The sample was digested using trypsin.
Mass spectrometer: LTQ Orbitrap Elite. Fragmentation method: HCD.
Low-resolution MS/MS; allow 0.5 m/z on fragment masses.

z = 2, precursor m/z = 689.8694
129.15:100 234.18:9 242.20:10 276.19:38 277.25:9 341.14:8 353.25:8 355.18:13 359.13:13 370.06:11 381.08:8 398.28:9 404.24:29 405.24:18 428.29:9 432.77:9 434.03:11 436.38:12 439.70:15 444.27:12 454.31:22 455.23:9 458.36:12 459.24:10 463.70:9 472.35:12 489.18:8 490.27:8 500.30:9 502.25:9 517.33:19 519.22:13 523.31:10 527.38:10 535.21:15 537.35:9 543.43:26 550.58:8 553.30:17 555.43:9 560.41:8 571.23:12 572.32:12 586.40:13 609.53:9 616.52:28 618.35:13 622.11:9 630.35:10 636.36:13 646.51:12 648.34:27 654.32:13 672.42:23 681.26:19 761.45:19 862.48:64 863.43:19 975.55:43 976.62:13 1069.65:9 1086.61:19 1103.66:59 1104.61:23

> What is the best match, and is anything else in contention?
{"FKQITIENSNGK": "99%"}

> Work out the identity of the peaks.
129.15 -> y1-18, 276.19 -> b2, 404.24 -> b3, 405.24 -> y4, 500.30 -> b4-17, 502.25 -> y5-17, 517.33 -> b4, 519.22 -> y5, 616.52 -> y11^2+, 618.35 -> b5, 630.35 -> y6-18, 648.34 -> y6, 761.45 -> y7, 862.48 -> y8, 863.43 -> y8 13C, 975.55 -> y9, 976.62 -> y9 13C, 1086.61 -> y10-17, 1103.66 -> y10, 1104.61 -> y10 13C

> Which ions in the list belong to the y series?
y4, y5, y6, y7, y8, y9, y10 and y11.